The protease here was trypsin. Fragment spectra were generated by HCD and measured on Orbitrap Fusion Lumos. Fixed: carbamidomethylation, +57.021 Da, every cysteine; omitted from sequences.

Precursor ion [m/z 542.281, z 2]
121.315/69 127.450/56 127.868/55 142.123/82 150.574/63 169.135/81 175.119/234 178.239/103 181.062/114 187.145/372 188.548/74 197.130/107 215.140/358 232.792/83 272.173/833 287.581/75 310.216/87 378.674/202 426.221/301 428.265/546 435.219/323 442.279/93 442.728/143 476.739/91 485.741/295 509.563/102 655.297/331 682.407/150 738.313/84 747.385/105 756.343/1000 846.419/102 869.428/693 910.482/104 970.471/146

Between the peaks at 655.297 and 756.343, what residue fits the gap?
The interval measures 101.046 and matches threonine (T), residue mass 101.048.

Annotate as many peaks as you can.
756.343 y6; 869.428 y7; 187.145 a2; 215.140 b2; 655.297 y5; 435.219 y7++; 426.221 y3; 485.741 y8++; 175.119 y1; 378.674 y6++; 970.471 y8; 197.130 b2-H2O; 476.739 y8-H2O++; 310.216 b3-H2O

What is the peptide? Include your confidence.
#1 LTITNDHNR: firm, 99%

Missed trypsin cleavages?
None present.

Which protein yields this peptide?
Endoplasmic reticulum chaperone BiP homolog (hsp-4, P20163), residues 526 to 534.

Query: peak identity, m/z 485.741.
Ion: y8++. m/z: 485.741. Corresponds to the last 8 residues (TITNDHNR), charge 2+.